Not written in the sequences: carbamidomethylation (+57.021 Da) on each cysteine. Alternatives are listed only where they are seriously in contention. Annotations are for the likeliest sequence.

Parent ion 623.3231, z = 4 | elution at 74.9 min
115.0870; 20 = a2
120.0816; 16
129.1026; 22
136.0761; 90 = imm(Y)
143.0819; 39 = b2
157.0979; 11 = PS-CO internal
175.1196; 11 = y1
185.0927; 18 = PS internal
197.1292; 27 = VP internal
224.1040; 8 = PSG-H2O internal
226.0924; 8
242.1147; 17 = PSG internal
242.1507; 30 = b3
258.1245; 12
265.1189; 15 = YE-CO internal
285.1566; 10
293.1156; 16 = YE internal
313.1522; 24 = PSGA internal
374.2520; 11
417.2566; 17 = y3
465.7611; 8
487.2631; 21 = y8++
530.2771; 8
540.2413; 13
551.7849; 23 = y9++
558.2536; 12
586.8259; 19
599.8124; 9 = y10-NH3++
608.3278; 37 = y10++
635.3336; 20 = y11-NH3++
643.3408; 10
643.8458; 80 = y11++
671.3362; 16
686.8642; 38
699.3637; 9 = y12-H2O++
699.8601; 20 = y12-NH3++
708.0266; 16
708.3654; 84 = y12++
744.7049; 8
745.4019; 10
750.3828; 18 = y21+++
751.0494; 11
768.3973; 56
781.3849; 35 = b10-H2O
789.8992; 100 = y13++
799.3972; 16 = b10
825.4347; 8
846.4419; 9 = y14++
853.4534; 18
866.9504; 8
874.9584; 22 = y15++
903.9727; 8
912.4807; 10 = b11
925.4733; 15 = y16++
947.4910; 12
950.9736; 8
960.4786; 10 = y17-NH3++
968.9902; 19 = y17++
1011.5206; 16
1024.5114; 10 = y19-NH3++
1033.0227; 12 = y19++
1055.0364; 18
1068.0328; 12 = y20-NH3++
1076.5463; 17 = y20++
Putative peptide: AAVPSGASTGIYEALELRDGDK(+43.01)AR (80%); none of these (20%)
Neutral mass: 2489.263 Da

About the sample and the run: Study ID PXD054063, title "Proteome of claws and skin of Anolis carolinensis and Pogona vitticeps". Species in the dataset: Anolis carolinensis and Pogona vitticeps. The study tests whether genes linked to claws (hair keratin homologs and epidermal differentiation complex genes EDYM1 and EDCCs) are expressed as proteins in lizard claws. Claws or claw-bearing toes and skin of the green anole and bearded dragon were compared by shotgun proteomics. The sample: material: back skin. Cleaved with trypsin. Spectra from Orbitrap Exploris 480, fragmentation method HCD.